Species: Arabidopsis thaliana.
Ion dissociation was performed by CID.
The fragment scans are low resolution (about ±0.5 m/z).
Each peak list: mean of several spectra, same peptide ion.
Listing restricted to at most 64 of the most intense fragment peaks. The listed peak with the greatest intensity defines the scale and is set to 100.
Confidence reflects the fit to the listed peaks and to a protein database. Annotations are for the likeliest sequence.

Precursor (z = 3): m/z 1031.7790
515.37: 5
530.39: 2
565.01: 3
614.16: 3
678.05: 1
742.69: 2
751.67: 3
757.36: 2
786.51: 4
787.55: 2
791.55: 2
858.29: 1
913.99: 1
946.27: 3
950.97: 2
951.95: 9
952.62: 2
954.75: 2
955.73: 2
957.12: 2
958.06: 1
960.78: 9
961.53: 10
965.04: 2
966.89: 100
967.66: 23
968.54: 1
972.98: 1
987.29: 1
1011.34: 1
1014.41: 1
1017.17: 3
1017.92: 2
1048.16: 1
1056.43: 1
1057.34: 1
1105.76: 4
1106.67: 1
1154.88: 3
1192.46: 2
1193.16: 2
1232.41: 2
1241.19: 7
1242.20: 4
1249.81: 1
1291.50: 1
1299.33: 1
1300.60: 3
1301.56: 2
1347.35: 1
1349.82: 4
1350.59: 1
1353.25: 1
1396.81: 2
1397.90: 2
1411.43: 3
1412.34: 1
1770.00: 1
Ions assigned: 515.37 = y4; 530.39 = y9²⁺; 565.01 = y10-H3PO4²⁺; 614.16 = y10²⁺; 751.67 = y13-H3PO4²⁺; 791.55 = y13-H2O²⁺; 1241.19 = b21-H3PO4²⁺; 1300.60 = y21²⁺; 1349.82 = y23-H3PO4²⁺; 1396.81 = b12-H3PO4; 1397.90 = b12-H3PO4 iso1; 1411.43 = b24-H3PO4²⁺; 1770.00 = b15-H3PO4
Hits:
1) (me2)-K(me2)LPVYEPSLS(ph)EDEEDS(ph)GSERDNPEK(me2) | 40%
2) (me2)-K(me2)LPVYEPS(ph)LSEDEEDS(ph)GSERDNPEK(me2) | 35%
3) (me2)-K(me2)LPVYEPS(ph)LSEDEEDSGS(ph)ERDNPEK(me2) | 5%
4) (me2)-K(me2)LPVYEPSLS(ph)EDEEDSGS(ph)ERDNPEK(me2) | 5%